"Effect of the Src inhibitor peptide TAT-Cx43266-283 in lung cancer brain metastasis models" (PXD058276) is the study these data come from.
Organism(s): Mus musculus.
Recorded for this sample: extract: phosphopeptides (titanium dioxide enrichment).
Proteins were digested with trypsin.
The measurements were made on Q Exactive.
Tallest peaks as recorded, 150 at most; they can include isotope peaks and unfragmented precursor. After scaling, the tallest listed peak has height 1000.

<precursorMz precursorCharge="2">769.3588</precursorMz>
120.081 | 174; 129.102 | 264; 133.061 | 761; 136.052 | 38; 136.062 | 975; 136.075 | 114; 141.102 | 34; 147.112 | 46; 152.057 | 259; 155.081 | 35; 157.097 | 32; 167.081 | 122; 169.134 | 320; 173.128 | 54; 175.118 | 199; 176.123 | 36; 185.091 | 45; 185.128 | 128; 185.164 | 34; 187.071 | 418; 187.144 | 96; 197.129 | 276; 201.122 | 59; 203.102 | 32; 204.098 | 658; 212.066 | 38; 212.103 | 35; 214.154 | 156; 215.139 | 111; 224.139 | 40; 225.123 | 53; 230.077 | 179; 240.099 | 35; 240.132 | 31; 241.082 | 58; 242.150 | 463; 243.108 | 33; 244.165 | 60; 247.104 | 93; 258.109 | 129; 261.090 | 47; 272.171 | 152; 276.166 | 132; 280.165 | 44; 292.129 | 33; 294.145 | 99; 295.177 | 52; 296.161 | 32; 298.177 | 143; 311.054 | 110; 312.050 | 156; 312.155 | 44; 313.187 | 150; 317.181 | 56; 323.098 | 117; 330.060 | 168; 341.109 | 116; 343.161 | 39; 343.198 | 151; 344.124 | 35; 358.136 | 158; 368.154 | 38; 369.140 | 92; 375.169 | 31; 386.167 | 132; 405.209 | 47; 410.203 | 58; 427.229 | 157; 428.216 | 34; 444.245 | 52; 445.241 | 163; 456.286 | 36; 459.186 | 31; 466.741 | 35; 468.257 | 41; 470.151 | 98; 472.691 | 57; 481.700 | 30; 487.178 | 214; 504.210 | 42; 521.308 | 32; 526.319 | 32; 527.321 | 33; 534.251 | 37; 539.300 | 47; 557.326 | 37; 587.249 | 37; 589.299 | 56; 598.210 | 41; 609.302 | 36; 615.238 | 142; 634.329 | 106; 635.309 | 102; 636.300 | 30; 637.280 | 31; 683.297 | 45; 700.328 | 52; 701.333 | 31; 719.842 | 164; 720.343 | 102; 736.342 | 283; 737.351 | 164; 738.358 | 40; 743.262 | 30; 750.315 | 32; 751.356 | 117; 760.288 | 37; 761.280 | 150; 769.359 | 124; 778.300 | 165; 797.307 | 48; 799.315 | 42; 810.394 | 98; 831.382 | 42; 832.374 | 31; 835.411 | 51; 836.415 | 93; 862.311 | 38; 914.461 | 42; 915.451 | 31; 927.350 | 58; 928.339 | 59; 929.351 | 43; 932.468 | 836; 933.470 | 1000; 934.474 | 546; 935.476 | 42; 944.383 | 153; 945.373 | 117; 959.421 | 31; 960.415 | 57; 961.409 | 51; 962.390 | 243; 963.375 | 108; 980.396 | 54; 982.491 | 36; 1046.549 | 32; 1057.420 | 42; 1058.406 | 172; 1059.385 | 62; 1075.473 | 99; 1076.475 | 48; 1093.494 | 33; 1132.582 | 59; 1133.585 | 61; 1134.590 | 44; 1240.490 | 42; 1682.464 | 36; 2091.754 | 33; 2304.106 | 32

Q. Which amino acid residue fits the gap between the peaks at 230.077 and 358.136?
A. Gap of 128.059 observed, consistent with residue mass 128.059 for glutamine (Q).

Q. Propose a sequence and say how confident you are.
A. DNQEQYTTIQIAN
Chance of being right: 99%
Alternative assignments: none close

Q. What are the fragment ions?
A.
  133.06 y1
  136.08 immonium Y
  187.07 y2-NH3
  204.10 y2
  212.07 b2-H2O
  230.08 b2
  313.19 int(QIA)
  317.18 y3
  341.11 b3-NH3
  343.20 int(TIQ)
  358.14 b3
  368.15 int(QEQ-H2O)
  386.17 int(QEQ)
  427.23 y4-H2O
  428.22 y4-NH3
  444.25 int(TTIQ)
  445.24 y4
  459.19 a4
  470.15 b4-NH3
  487.18 b4
  598.21 b5-NH3
  615.24 b5
  760.29 b6-H2O
  761.28 b6-NH3
  769.36 precursor^2
  778.30 b6
  962.39 b8-H2O
  963.38 b8-NH3
  980.40 b8
  1075.47 b9-H2O
  1076.48 b9-H2O 13C

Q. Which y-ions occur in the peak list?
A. y1, y2, y3 and y4.

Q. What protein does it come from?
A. Interferon-activable protein 204 (Ifi204, P0DOV2), residues 38 to 50; it is shared, with other genes numbering 1.

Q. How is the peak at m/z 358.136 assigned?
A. The signal at m/z 358.136 is annotated b3: the first 3 residues (DNQ), charge 1+.

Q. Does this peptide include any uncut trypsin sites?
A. None present.